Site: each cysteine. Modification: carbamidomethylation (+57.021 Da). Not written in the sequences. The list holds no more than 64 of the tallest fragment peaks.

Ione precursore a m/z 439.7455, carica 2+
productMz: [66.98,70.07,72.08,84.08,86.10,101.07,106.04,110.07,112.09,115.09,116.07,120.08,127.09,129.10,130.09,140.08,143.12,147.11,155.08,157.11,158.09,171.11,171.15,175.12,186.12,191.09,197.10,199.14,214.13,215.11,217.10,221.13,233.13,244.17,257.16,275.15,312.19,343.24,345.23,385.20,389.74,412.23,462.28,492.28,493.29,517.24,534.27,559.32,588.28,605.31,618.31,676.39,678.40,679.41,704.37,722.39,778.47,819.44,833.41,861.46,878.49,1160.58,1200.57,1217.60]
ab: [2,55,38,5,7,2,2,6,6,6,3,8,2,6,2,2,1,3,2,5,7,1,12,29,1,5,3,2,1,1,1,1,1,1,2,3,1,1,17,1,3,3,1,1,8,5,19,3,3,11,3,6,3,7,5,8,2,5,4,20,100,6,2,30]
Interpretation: RYVDAVR (prob. 99%)
PTMs: none; Formula: C38H63N13O11; Theoretical neutral mass: 877.4770 Da; Precursor mass error: -0.6 ppm; Backbone bonds with an ion: 5 of 6
Ions assigned: 72.08 (V immonium), 112.09 (R-NH3 immonium), 157.11 (y1-H2O), 158.09 (y1-NH3), 175.12 (y1), 257.16 (y2-NH3), 345.23 (y3), 517.24 (b4-NH3), 534.27 (b4), 559.32 (y5), 588.28 (b5-NH3), 605.31 (b5), 704.37 (b6), 722.39 (y6), 878.49 (parent)

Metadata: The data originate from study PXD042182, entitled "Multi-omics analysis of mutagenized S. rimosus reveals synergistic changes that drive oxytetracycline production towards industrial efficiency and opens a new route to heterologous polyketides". The sample comes from Streptomyces rimosus subsp. rimosus. Sample conditions: material: cells. Peptides were generated by digestion with trypsin. Instrument for these spectra: Q Exactive HF. Charge deconvolution was applied to those fragments whose charge was readable.